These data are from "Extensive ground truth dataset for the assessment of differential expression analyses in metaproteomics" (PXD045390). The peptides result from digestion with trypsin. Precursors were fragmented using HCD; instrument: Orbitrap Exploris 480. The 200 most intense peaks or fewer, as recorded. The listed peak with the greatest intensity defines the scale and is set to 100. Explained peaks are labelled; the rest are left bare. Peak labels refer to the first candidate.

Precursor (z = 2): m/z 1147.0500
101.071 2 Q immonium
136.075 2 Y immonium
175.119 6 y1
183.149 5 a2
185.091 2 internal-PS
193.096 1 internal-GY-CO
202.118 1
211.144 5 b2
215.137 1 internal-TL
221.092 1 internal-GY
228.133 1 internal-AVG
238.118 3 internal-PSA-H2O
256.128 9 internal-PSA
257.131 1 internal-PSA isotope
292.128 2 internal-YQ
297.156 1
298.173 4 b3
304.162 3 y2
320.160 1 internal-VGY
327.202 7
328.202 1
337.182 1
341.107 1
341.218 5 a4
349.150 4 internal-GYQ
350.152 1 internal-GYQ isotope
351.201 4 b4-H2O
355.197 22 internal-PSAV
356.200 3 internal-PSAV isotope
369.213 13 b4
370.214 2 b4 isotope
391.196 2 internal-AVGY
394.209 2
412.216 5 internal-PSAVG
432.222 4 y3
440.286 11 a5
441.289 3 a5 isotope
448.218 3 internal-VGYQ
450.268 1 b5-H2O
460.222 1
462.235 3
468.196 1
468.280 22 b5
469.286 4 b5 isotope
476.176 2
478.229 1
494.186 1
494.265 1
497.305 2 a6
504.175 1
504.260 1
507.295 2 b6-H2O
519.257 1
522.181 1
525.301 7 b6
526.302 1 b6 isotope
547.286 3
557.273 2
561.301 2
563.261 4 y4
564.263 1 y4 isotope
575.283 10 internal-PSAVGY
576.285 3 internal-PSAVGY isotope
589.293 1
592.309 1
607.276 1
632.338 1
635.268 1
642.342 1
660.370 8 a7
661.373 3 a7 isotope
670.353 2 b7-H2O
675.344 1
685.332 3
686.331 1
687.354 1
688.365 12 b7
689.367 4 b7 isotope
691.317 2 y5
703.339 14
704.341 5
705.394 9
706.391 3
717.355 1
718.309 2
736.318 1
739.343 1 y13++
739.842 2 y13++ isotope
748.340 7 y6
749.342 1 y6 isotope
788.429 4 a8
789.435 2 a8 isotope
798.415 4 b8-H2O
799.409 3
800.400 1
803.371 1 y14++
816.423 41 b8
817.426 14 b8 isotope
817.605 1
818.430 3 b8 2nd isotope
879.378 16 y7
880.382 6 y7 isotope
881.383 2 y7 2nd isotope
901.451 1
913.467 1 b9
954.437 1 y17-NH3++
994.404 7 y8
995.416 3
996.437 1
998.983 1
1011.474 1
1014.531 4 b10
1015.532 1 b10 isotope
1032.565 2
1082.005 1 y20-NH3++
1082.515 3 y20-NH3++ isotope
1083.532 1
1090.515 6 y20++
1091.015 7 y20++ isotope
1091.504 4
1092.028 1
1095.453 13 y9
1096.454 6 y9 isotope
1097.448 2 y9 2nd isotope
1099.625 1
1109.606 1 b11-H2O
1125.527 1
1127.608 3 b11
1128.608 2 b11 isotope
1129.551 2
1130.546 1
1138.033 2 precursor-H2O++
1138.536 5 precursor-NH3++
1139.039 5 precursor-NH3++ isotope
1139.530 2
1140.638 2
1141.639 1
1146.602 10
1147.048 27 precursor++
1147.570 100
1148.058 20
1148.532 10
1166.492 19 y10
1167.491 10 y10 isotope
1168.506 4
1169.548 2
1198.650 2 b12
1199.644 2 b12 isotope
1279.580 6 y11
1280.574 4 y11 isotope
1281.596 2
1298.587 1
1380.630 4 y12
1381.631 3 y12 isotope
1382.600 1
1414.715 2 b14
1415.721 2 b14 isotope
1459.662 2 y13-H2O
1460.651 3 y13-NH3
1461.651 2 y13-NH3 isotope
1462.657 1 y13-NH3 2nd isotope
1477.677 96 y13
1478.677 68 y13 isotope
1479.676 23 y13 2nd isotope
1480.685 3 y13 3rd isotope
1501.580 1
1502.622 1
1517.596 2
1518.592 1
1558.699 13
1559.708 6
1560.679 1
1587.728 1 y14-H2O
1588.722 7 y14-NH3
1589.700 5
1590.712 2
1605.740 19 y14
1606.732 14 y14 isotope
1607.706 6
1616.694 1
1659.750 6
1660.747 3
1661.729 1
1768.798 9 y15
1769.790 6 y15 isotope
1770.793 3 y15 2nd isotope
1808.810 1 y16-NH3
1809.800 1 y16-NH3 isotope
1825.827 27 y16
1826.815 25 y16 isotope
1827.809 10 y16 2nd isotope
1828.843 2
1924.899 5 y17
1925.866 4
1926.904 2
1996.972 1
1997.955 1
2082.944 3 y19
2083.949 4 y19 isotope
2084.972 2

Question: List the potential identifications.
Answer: IPSAVGYQPTLATDMGQMQER
Chance of being right: 99%